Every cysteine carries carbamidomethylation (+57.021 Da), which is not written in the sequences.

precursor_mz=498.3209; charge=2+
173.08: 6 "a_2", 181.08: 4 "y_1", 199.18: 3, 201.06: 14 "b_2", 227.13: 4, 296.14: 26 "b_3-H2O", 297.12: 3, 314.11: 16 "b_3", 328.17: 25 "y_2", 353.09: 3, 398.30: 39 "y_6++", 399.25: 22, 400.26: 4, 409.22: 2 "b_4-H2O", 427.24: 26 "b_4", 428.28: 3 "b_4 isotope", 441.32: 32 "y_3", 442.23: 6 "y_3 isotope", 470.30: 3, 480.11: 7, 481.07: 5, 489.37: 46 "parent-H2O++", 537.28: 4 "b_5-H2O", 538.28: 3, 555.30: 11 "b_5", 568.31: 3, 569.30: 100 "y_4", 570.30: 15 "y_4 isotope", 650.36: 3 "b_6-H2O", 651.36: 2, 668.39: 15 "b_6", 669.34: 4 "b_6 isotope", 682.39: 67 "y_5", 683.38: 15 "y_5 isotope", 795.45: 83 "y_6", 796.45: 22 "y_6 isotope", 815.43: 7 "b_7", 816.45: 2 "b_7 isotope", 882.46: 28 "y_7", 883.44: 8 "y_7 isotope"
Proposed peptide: ISLIQIFR(+6), probability 99%
Modifications: a heavy SILAC label on R8
Calculated monoisotopic mass: 994.6271 Da
Precursor mass error: +0.2 ppm
Share of listed intensity explained: 91%
Cleavages seen: 7 of 7
From protein: Pre-mRNA-processing-splicing factor 8 (PRPF8, Q6P2Q9)
Precursor neutral mass: 994.627 Da

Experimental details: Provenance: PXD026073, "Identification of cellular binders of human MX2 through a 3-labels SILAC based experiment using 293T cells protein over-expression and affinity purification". Species of origin: Homo sapiens. Experimental condition: strain: 293T; material: cell lysate; extract: streptavidin affinity purification. Peptides were generated by digestion with trypsin. Acquisition was done on LTQ Orbitrap Velos. Expect fragment mass errors of up to 0.5 m/z.